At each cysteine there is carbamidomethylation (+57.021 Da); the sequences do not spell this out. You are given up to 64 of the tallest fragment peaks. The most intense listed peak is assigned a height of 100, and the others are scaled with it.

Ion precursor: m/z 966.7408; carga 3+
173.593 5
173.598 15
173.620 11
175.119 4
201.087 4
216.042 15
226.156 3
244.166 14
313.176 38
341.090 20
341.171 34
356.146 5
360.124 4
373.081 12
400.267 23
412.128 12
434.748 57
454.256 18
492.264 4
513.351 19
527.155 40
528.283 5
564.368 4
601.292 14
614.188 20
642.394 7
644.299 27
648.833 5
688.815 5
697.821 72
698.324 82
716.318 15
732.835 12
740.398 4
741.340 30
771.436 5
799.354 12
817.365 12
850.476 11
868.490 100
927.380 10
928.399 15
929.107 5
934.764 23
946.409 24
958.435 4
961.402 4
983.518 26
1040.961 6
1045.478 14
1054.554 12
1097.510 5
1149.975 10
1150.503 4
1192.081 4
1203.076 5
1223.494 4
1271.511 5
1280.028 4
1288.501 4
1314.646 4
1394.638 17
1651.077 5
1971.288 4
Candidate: no reliable match

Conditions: Sample conditions: run type: standard; material: synthetic phosphopeptide library; library pool: 4. No biological sample was used; the peptides were synthesised.